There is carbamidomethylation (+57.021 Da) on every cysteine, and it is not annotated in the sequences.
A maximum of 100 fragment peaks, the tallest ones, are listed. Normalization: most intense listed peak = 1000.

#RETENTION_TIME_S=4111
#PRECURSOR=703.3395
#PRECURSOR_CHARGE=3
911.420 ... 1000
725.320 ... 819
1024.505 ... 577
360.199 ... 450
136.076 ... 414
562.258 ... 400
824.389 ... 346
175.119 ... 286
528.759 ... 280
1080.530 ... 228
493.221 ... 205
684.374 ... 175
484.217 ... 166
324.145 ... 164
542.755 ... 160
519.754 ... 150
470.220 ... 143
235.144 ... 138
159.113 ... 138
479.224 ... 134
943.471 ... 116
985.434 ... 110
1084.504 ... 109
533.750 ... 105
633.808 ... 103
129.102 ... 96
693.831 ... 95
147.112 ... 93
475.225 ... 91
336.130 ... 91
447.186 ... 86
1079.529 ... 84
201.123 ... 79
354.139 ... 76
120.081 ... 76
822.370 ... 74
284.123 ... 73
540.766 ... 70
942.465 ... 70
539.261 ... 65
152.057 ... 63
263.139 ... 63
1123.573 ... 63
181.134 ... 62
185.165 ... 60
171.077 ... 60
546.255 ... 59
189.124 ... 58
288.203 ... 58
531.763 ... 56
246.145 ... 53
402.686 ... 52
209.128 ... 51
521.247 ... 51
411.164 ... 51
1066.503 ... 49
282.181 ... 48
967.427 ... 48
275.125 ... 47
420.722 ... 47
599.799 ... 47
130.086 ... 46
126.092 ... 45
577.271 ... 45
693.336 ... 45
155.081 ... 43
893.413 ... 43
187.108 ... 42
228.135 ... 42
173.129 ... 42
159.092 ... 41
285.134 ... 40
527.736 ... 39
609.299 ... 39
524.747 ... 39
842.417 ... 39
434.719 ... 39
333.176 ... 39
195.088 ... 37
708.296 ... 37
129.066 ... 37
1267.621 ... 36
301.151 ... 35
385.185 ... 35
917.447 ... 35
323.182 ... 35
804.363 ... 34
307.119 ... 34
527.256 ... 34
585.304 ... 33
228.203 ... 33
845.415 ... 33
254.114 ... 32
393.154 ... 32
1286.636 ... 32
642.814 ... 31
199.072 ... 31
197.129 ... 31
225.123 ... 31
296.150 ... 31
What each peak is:
175.12 → y1 +R
360.20 → y3 +GQ
475.23 → y4 +D
562.26 → y5 +S
725.32 → y6 +Y
824.39 → y7 +V
911.42 → y8 +S
1024.51 → y9 +L
1123.57 → y10 +V
1286.64 → y11 +Y
354.14 → b3 +ESH
411.16 → b4 +G
539.26 → b5 +K
693.34 → b7 +PG
822.37 → b8 +E
985.43 → b9 +Y
493.22 → b9²⁺
1084.50 → b10 +V
542.76 → b10²⁺
642.81 → b12²⁺ +LS
708.30 → y6-NH3
893.41 → y8-H2O
199.07 → b2-H2O
336.13 → b3-H2O
393.15 → b4-H2O
521.25 → b5-H2O
804.36 → b8-H2O
402.69 → b8-H2O²⁺
967.43 → b9-H2O
484.22 → b9-H2O²⁺
1066.50 → b10-H2O
533.75 → b10-H2O²⁺
633.81 → b12-H2O²⁺
155.08 → int PG
159.11 → int SV-CO
173.13 → int LS-CO
187.11 → int SV
195.09 → int HG
201.12 → int LS
235.14 → int YV-CO
263.14 → int YV
284.12 → int PGE
323.18 → int HGK
447.19 → int PGEY
546.26 → int PGEYV
136.08 → immonium Y
Peptide: ESHGKPGEYVLSVYSDGQR
Chance of being right: 99%
Molecular formula: C91H138N26O32
Calculated mass: 2106.9970 Da
Error: -0.2 ppm
Intensity explained: 66%
Backbone bonds with an ion: 14 of 18
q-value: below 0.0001
Protein match: Tyrosine-protein kinase Fer (FER, P16591)
Position in protein: 484-502
Precursor neutral mass: 2106.997 Da
Stretches of unproven order: E1-H3, P6-G7, G17-Q18

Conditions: The origin of the sample is Homo sapiens. Recorded for this sample: strain: MOLM-14; material: cells; genotype: NRAS G12C; extract: multiplexed kinase inhibitor bead enrichment. Cleaved with trypsin. The instrument in this experiment was Q Exactive HF; ions were fragmented by HCD.